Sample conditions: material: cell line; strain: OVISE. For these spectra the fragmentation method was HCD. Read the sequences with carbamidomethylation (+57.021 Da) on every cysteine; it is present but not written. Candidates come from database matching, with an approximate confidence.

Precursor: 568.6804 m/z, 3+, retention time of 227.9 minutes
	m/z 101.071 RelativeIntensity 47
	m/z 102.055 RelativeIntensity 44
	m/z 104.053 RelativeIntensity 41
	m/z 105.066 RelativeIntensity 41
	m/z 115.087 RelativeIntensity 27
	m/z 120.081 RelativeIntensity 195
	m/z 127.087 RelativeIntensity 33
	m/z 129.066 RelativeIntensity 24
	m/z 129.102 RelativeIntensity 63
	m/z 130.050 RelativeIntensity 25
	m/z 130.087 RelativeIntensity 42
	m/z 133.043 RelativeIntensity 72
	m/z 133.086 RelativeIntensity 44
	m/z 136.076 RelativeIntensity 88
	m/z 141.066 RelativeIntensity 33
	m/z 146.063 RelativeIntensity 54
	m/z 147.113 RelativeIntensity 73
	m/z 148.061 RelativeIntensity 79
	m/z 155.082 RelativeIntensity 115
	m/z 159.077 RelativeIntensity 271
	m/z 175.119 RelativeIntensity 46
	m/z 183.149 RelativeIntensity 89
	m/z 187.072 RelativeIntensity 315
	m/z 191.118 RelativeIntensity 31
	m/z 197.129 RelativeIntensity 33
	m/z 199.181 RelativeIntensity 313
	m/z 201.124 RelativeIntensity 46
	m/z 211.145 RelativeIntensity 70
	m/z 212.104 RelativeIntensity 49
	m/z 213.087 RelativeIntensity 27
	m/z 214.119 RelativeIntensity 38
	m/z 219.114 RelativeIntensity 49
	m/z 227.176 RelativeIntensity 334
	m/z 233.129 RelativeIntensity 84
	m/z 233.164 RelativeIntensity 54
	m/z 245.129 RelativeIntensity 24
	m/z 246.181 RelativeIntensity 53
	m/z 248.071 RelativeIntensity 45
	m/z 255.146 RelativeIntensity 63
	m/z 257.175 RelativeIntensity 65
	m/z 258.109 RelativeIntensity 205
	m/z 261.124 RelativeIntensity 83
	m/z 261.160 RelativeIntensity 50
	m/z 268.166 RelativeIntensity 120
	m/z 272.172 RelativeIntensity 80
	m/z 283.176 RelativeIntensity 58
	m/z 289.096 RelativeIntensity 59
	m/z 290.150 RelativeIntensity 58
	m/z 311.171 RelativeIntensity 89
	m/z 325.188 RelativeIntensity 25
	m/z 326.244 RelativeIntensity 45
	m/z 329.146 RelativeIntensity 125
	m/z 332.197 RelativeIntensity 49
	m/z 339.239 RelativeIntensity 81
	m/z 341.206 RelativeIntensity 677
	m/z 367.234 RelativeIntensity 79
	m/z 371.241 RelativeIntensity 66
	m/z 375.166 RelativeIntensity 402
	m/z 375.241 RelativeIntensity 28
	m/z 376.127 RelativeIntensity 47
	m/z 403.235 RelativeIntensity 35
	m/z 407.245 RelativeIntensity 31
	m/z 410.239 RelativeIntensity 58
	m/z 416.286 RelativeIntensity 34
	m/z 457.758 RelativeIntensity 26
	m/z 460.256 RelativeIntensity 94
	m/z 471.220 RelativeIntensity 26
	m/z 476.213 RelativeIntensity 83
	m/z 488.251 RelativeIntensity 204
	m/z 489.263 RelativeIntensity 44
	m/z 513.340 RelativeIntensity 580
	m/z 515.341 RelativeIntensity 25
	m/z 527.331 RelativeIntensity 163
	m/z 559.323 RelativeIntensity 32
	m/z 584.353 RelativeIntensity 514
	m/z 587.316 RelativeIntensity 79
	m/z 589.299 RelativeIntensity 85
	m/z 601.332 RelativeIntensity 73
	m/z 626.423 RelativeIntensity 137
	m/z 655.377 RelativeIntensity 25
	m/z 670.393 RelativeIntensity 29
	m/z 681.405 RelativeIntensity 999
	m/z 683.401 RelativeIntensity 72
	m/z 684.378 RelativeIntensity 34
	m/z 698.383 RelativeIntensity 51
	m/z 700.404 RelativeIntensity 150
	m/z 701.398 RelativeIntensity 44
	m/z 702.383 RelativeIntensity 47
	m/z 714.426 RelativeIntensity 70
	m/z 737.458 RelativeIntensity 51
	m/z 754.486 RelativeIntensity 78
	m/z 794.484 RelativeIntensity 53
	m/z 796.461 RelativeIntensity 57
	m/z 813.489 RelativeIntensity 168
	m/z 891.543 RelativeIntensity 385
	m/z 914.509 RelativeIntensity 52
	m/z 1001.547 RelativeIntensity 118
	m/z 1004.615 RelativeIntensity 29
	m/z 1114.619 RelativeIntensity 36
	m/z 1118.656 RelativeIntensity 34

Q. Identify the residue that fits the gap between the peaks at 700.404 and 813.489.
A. The match is leucine or isoleucine (L/I): gap 113.085, residue mass 113.084.

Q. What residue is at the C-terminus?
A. R, arginine.

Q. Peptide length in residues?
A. 16 residues long.

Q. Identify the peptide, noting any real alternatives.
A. LIVPYNLPLPGGVVPR, 0.99

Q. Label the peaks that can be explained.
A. [(127.087, "internal PG-CO"), (136.076, "imm. Y"), (155.082, "internal PG"), (175.119, "y1+"), (183.149, "internal LP-CO"), (197.129, "internal VP"), (199.181, "a2+"), (211.145, "internal LP"), (212.104, "internal PGG"), (214.119, "internal GGV"), (227.176, "b2+"), (233.129, "internal PY-CO"), (255.146, "y2-NH3+"), (261.124, "internal PY"), (268.166, "internal LPG"), (272.172, "y2+"), (311.171, "internal PGGV"), (325.188, "internal NLP"), (326.244, "b3+"), (341.206, "y7++"), (371.241, "y3+"), (375.166, "internal PYN"), (410.239, "internal PGGVV"), (488.251, "internal PYNL"), (527.331, "y5+"), (584.353, "y6+"), (681.405, "y7+"), (698.383, "internal PYNLPL"), (700.404, "b6+"), (794.484, "y8+"), (796.461, "b7-NH3+"), (813.489, "b7+"), (891.543, "y9+")]

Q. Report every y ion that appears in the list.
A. y1, y2, y3, y5, y6, y7, y8 and y9.

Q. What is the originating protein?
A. Galectin-3 (LGALS3, P17931), residues 114 to 129.